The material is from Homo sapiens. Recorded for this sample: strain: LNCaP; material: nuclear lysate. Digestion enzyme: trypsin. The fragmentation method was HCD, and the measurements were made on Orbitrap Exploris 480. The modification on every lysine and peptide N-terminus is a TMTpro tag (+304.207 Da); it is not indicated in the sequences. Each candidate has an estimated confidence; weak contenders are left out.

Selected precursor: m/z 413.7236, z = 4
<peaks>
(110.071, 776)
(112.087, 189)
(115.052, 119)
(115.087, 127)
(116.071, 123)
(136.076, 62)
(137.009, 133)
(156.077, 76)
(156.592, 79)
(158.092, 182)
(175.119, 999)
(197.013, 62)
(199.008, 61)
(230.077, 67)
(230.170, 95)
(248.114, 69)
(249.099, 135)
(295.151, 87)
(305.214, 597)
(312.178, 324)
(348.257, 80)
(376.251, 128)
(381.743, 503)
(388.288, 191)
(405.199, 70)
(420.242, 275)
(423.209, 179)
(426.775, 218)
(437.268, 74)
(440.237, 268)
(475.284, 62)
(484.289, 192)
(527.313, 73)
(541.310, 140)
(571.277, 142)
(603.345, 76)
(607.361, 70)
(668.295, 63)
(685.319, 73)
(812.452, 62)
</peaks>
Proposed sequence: DKN[+0.9840]NMQHR
Certainty: 0.99
Lower-ranked matches: none in contention
Modified residues: deamidation on N3
Theoretical neutral mass: 1650.8757 Da
Explained intensity: 67%
Bonds covered: 7 of 7
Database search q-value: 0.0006
Taxon: Homo sapiens
Residues whose order the peaks leave open: none
Fragment assignments: 110.07 = immonium H; 112.09 = immonium R-NH3; 156.59 = y2++; 158.09 = y1-NH3+; 175.12 = y1+; 230.08 = int N[+0.9840]N; 295.15 = y2-NH3+; 305.21 = whole tag; 312.18 = y2+; 420.24 = b1+; 423.21 = y3-NH3+; 426.78 = b2++; 440.24 = y3+; 475.28 = b3-H2O++; 484.29 = b3++; 541.31 = b4++; 571.28 = y4+; 668.30 = y5-NH3+; 685.32 = y5+